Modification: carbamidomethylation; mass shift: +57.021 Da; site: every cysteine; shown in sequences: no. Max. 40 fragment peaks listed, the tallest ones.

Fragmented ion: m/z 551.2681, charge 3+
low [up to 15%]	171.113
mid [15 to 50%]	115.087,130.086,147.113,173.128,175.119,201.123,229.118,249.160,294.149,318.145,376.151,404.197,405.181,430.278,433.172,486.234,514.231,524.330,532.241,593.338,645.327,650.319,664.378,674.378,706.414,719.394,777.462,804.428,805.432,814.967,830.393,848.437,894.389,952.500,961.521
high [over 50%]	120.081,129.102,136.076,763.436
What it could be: no confident match
Neutral mass: 1650.782 Da

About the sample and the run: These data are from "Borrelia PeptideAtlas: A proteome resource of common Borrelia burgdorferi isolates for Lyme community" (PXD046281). Taxonomy: Borreliella burgdorferi. Cultured spirochetes; membrane proteins enriched by surface biotinylation, total proteome fractionated by high pH reversed-phase chromatography; tryptic digests analysed by LC-MS/MS (Q Exactive and other instruments). Recorded for this sample: run type: fraction series; strain: B31-5A4; extract: total proteome, high pH reversed-phase fractionation; fraction: fraction 9.